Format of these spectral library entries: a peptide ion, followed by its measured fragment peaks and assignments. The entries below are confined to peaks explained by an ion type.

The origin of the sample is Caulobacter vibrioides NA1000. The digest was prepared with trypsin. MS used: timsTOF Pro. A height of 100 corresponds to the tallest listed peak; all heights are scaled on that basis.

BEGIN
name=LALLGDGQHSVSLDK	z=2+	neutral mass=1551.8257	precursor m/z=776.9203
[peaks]
298.212;7% (b3)
399.225;2% (LLGD internal)
462.256;5% (y4)
561.324;3% (y5)
571.772;3% (y11++)
583.349;4% (b6)
648.359;3% (y6)
676.353;2% (y13-NH3++)
720.373;2% (y14++)
750.415;1% (b8-H2O)
785.414;5% (y7)
905.488;1% (b9)
970.505;3% (y9)
1073.573;3% (b11-H2O)
1085.521;6% (y10)
1142.543;16% (y11)
1178.613;1% (b12)
1255.627;3% (y12)
1368.714;17% (y13)
1552.834;100% (parent)
END
Match confidence: almost certain